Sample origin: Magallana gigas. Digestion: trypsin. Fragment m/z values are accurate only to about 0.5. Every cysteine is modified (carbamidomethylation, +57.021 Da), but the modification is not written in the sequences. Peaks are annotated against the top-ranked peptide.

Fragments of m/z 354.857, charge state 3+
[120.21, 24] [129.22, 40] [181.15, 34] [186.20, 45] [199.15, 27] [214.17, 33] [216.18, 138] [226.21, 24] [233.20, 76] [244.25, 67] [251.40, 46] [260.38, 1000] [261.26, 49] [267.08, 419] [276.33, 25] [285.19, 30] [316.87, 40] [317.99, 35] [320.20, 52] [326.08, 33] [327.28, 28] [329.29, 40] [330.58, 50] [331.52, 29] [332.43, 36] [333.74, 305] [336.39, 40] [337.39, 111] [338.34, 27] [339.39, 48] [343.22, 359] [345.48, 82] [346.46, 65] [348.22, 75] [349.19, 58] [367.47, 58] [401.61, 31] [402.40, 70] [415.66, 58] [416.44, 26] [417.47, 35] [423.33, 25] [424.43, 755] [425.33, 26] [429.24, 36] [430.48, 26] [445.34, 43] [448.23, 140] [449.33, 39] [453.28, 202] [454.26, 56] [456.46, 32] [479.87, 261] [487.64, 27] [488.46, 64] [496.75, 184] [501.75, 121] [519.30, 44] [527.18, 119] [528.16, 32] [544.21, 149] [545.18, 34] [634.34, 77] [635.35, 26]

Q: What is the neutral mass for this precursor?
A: 1061.549 Da, found by subtracting 1.00728 from the m/z and multiplying the difference by 3.

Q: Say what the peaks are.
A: 216.18 b2, 244.25 y2, 260.38 y4²⁺, 337.39 b6-H2O²⁺, 424.43 y7²⁺, 429.24 b4, 519.30 y4, 544.21 b5, 545.18 b5 isotope, 634.34 y5, 635.35 y5 isotope

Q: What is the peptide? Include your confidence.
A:
  SQNVDFKPK - secure

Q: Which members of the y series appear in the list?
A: y2, y4, y5 and y7.

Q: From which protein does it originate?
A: Golgi membrane protein 1 (CGI_10021343, K1R065), residues 349 to 357 (other genes whose proteins hold it: 1).